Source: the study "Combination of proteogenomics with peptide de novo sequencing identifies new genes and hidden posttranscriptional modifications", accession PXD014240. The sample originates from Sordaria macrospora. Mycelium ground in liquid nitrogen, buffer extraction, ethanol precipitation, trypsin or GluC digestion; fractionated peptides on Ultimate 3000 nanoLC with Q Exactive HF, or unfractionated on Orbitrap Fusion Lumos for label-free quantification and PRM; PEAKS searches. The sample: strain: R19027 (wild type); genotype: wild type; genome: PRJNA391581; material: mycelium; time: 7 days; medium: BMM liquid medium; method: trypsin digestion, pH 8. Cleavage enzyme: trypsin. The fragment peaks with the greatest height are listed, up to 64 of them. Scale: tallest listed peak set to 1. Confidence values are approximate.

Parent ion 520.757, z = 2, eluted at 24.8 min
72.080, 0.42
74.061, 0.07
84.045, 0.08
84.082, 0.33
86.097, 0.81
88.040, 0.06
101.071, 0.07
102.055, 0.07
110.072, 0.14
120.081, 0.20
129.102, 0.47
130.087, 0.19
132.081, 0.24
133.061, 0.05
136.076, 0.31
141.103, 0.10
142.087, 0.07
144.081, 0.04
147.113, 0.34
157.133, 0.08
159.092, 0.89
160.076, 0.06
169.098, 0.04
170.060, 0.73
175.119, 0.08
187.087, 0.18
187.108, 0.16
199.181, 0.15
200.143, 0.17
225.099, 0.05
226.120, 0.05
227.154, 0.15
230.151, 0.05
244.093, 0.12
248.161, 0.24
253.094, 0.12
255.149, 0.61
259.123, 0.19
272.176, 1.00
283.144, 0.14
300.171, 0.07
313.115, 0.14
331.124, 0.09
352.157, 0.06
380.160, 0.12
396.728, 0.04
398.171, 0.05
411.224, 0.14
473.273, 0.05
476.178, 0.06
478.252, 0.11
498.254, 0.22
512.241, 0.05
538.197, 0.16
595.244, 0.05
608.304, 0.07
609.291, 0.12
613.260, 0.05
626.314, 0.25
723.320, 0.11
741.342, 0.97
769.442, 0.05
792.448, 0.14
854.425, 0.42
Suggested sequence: WIDQSYTK (0.99)
Monoisotopic mass: 1039.4975 Da
Matched intensity: 59%
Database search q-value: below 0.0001
Taxon: Sordaria macrospora
Fragment matches: 272.176 [a2], 741.342 [y6], 159.092 [W immonium], 86.097 [L/I immonium], 129.102 [y1-H2O], 854.425 [y7], 147.113 [y1], 84.082 [K-NH3 immonium], 136.076 [Y immonium], 626.314 [y5], 248.161 [y2], 498.254 [y4], 130.087 [y1-NH3], 411.224 [y3], 313.115 [DQS-H2O internal], 609.291 [y5-NH3], 244.093 [DQ internal], 331.124 [DQS internal], 84.045 [Q-NH3 immonium], 74.061 [T immonium], 101.071 [Q immonium], 300.171 [b2], 608.304 [y5-H2O], 88.040 [D immonium], 512.241 [precursor-NH3^2+], 230.151 [y2-H2O], 613.260 [b5-NH3]